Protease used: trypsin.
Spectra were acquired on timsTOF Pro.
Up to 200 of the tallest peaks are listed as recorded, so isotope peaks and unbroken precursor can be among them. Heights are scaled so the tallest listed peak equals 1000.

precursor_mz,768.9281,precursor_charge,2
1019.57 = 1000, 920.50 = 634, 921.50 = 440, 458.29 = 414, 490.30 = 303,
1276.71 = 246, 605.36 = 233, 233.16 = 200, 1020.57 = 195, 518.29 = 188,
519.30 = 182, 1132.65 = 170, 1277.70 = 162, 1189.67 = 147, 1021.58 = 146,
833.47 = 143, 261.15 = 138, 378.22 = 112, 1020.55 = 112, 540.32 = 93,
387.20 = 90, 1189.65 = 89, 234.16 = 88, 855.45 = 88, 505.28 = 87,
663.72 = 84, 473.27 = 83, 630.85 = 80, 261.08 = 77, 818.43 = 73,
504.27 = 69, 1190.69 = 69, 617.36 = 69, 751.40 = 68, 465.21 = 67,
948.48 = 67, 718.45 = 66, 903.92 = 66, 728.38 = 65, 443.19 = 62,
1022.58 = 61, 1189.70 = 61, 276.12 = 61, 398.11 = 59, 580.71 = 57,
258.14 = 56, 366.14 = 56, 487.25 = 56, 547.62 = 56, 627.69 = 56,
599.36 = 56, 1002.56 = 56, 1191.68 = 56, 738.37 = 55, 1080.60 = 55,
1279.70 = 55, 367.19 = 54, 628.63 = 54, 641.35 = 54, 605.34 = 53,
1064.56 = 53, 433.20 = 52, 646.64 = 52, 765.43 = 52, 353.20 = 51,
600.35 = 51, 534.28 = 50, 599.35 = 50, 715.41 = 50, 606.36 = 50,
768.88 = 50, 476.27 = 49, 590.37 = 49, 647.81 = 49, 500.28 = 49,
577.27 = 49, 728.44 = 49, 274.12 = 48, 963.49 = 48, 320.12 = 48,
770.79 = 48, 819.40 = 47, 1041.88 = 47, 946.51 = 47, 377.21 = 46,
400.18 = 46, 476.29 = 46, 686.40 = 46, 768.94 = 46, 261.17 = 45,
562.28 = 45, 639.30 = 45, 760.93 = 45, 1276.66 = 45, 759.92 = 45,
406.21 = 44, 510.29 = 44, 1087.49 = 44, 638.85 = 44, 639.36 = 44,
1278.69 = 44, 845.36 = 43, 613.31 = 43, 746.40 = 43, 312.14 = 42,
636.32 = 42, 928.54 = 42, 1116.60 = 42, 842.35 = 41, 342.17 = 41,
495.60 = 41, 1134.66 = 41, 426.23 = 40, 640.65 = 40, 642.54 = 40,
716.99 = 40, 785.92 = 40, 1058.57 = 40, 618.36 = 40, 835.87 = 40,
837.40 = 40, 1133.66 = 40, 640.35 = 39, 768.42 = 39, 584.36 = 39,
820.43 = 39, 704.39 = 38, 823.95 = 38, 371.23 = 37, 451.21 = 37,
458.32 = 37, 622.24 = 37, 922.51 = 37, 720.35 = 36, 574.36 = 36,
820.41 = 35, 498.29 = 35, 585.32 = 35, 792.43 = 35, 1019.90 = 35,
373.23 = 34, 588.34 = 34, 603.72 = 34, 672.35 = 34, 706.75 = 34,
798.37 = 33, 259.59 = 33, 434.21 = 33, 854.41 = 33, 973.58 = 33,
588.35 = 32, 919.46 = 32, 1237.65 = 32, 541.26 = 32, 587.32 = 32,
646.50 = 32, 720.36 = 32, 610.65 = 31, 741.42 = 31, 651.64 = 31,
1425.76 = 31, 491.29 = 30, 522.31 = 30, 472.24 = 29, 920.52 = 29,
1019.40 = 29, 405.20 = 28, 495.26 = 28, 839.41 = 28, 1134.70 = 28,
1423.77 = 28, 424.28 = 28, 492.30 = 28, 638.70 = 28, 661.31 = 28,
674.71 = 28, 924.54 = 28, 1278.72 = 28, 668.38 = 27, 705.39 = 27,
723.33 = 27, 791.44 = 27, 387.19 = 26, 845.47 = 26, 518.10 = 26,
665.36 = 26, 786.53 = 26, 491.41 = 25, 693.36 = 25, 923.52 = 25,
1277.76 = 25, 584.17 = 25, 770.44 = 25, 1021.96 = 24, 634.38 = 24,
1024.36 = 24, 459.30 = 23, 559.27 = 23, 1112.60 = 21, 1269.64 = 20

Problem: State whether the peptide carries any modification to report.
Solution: No modifications to list.

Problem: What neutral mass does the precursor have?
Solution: 1535.842 Da, where the mass equals 2 times (m/z − 1.00728).

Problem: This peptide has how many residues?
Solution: Number of residues: 14.

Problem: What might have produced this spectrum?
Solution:
* LFSGIVSDLFPTIK	almost certain, 99%

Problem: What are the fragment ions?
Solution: y4 (458.29), y5 (605.36), y6 (718.45), y7 (833.47), y8 (920.50), y9 (1019.57), y9²⁺ (510.29), y10 (1132.65), y11 (1189.67), y12 (1276.71), y12²⁺ (638.85), y13 (1423.77), b2 (261.15), b4 (405.20), b5 (518.29), b6 (617.36), b7 (704.39), b8 (819.40), y5-NH3 (588.34), y9-NH3 (1002.56), b4-H2O (387.20), b5-H2O (500.28), b6-H2O (599.35), a2 (233.16), a5 (490.30), precursor-H2O²⁺ (759.92), int(SGI) (258.14), y4 M+1 (459.30), y5 M+1 (606.36), b7 M+1 (705.39), b8 M+1 (820.41), y8 M+1 (921.50), y8 M+2 (922.51), y8 M+3 (923.52), y9 M+1 (1020.57), y9 M+2 (1021.58), y9 M+3 (1022.58), y10 M+1 (1133.66), y10 M+2 (1134.66)

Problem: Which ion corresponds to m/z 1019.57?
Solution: Peak at m/z 1019.57, assigned y9: the last 9 residues (VSDLFPTIK), charge 1+.

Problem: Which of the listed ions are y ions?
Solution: y4, y5, y6, y7, y8, y9, y10, y11, y12 and y13.

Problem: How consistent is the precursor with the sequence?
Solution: By calculation the m/z is 768.9372, which means an error of -11.9 ppm.